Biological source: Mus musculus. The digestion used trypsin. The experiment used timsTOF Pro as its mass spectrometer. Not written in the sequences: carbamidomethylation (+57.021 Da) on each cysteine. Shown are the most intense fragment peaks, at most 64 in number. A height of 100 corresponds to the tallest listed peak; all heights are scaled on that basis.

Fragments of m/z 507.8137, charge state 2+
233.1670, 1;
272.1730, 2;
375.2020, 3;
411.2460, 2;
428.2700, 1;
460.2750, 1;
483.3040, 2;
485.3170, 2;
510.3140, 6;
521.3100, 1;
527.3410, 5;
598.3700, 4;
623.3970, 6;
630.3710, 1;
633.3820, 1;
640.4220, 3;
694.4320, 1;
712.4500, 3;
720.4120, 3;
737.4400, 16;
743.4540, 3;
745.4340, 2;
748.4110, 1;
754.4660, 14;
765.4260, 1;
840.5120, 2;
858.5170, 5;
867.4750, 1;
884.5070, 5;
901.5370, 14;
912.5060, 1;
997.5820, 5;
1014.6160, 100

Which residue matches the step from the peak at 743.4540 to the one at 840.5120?
The distance between the peaks is 97.0580, which fits the residue mass of proline (P), 97.0528.

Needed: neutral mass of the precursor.
Evaluating 2 × (m/z − 1.00728) gives 1013.613 Da.

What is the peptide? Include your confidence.
LFNIVRPR (prob. 99%)

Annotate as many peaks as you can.
233.1670: a2; 272.1730: y2; 375.2020: b3; 411.2460: y3-NH3; 428.2700: y3; 483.3040: int(NIVR); 510.3140: y4-NH3; 527.3410: y4; 623.3970: y5-NH3; 640.4220: y5; 737.4400: y6-NH3; 743.4540: b6; 754.4660: y6; 840.5120: b7; 884.5070: y7-NH3; 901.5370: y7; 1014.6160: precursor

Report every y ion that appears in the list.
y2, y3, y4, y5, y6 and y7.